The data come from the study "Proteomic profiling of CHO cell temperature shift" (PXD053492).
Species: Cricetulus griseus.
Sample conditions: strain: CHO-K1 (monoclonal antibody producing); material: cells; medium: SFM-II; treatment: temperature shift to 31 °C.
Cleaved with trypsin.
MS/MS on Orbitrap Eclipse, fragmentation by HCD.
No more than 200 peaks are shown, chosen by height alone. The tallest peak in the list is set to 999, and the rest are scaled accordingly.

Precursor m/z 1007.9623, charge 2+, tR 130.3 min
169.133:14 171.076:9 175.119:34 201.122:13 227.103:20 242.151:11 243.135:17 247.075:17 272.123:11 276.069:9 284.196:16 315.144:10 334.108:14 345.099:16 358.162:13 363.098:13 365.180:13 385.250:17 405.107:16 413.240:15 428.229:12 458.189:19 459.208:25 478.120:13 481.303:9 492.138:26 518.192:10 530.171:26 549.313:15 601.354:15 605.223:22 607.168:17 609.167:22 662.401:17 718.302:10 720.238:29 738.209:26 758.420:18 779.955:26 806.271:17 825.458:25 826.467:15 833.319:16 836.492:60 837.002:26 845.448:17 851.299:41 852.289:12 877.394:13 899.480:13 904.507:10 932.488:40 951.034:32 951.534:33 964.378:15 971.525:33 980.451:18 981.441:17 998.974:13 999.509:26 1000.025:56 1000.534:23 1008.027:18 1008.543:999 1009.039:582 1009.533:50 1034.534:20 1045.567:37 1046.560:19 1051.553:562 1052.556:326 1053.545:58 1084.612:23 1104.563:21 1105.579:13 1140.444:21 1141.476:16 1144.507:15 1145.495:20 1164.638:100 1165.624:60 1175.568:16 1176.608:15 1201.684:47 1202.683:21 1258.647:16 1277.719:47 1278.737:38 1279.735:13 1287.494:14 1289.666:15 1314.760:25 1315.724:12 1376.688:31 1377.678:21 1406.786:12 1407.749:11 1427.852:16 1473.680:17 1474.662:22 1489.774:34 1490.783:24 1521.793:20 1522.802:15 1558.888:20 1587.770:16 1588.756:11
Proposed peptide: MDSC[Carbamidomethyl]DELIPEYLNFIR 0.99
Modifications: carbamidomethylation on C4; Chemical formula: C88H135N21O29S2; Monoisotopic mass: 2013.9176 Da; Error: -3.7 ppm; Cleavages seen: 11 of 15; Neutral mass: 2013.910 Da; Cleavage: one end was not made by the enzyme
Annotated peaks: y1 +R at 175.119, y4 +NFI at 549.313, y5 +L at 662.401, y6 +Y at 825.458, y8 +PE at 1051.553, y9 +I at 1164.638, y10 +L at 1277.719, y11 +E at 1406.786, y12 +D at 1521.793, b2 +MD at 247.075, b3 +S at 334.108, b5 +C[Carbamidomethyl]D at 609.167, b6 +E at 738.209, b7 +L at 851.299, b8 +I at 964.378, y8-NH3 at 1034.534, prec-H2O²⁺ at 998.974, PE internal at 227.103, EL internal at 243.135, DEL internal at 358.162, DSC[Carbamidomethyl] internal at 363.098, C[Carbamidomethyl]DE internal at 405.107, DSC[Carbamidomethyl]D internal at 478.120, SC[Carbamidomethyl]DE internal at 492.138, C[Carbamidomethyl]DEL internal at 518.192, y6+i at 826.467, y8+i at 1052.556, y12+i at 1522.802